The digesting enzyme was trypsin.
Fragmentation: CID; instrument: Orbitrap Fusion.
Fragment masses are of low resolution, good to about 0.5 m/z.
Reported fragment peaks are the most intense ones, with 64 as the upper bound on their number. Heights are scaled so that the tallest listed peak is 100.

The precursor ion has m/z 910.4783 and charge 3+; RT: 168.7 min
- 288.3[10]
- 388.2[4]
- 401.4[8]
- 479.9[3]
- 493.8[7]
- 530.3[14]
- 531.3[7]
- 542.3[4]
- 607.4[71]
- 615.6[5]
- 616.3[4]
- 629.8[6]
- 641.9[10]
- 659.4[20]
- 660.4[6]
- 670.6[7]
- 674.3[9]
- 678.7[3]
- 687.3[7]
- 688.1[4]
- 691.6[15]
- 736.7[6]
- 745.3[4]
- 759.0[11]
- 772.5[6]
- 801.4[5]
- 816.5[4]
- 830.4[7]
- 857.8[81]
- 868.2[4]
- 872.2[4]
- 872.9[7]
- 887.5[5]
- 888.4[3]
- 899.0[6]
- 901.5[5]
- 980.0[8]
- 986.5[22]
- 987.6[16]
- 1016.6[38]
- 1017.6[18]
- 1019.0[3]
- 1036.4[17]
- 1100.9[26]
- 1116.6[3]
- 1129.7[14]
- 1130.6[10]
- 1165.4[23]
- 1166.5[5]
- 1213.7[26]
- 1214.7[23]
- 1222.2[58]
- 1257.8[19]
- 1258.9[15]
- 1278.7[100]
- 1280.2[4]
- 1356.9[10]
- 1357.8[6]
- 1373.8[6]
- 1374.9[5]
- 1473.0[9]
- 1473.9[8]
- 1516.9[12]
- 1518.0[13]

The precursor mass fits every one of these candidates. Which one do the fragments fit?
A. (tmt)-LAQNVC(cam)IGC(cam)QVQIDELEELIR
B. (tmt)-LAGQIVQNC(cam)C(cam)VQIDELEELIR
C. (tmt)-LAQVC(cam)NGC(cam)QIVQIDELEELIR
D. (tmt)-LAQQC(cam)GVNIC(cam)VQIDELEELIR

D

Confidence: 0.99
Identified fragments:
288.3	y2
401.4	y3
530.3	y4
531.3	y4 isotope
542.3	b3
607.4	b9++
659.4	y5
660.4	y5 isotope
670.6	b4
687.3	b10++
759.0	y12++
772.5	y6
830.4	b5
857.8	b13++
887.5	b6
888.4	b6 isotope
901.5	y7
986.5	b7
987.6	b7 isotope
1016.6	y8
1017.6	y8 isotope
1036.4	b16++
1100.9	b17++
1129.7	y9
1130.6	y9 isotope
1165.4	b18++
1213.7	b9
1214.7	b9 isotope
1257.8	y10
1258.9	y10 isotope
1356.9	y11
1357.8	y11 isotope
1373.8	b10
1374.9	b10 isotope
1473.0	b11
1473.9	b11 isotope
1516.9	y12
1518.0	y12 isotope